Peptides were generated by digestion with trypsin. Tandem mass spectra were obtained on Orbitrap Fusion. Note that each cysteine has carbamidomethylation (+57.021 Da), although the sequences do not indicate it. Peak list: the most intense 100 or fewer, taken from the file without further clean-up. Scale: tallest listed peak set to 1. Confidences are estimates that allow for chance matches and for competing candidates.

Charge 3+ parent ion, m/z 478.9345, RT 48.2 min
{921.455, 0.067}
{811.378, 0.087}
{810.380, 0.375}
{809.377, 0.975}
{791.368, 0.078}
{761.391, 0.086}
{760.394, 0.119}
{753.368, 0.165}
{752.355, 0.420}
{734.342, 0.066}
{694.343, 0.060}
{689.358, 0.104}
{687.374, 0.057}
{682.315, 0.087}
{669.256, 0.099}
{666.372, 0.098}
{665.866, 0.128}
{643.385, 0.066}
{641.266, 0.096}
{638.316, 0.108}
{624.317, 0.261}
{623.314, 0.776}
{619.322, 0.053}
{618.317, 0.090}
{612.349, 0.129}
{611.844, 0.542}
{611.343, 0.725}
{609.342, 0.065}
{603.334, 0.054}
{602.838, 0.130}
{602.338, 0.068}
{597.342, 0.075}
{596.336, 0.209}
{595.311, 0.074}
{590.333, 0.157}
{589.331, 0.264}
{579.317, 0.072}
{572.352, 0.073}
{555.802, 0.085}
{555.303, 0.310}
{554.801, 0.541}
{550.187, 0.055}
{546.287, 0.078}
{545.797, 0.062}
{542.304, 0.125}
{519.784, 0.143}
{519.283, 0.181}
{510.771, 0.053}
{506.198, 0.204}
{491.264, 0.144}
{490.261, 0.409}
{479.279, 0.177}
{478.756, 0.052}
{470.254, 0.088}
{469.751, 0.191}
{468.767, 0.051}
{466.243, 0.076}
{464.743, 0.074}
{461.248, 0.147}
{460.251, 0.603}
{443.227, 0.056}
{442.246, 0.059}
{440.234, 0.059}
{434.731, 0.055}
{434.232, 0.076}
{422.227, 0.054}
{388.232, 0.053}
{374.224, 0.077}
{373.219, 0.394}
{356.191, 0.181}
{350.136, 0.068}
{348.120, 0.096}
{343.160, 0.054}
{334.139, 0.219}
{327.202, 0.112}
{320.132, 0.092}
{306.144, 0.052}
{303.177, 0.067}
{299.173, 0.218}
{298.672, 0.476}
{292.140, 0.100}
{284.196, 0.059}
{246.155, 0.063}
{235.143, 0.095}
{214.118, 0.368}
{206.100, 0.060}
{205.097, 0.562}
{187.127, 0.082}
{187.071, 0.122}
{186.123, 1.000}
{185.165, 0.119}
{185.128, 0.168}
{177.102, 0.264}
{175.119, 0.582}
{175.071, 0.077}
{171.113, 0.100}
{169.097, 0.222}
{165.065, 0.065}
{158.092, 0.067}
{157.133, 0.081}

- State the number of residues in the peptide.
  14 amino acid residues.

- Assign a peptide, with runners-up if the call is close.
  NVIAVAGVDHAGRR (99%)

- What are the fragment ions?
  a2 = 186.123; y12++ = 611.343; y1 = 175.119; y12++ M+1 = 611.844; y11++ = 554.801; y5++ = 298.672; b2 = 214.118; y11++ M+1 = 555.303; int(AVAG) = 299.173; y5 = 596.336; y9++ = 469.751; y10++ = 519.283; y10++ M+1 = 519.784; y12++ M+2 = 612.349; b3 = 327.202; y9++ M+1 = 470.254; y11++ M+2 = 555.802; a2 M+1 = 187.127; y11-NH3++ = 546.287; y8++ = 434.232; y5 M+1 = 597.342; y12-H2O++ = 602.338; y1-NH3 = 158.092; y9-NH3 = 921.455; y11-H2O++ = 545.797; y6-NH3 = 694.343; int(VIA) = 284.196; y8++ M+1 = 434.731; int(AGVD) = 343.160; int(HAGR) = 422.227; y10-NH3++ = 510.771
Looks chimeric with: FGEYSPTR (2+), giving b2 = 205.097; b3 = 334.139; y3 = 373.219; y4 = 460.251; y5 = 623.314; y6 = 752.355; y7 = 809.377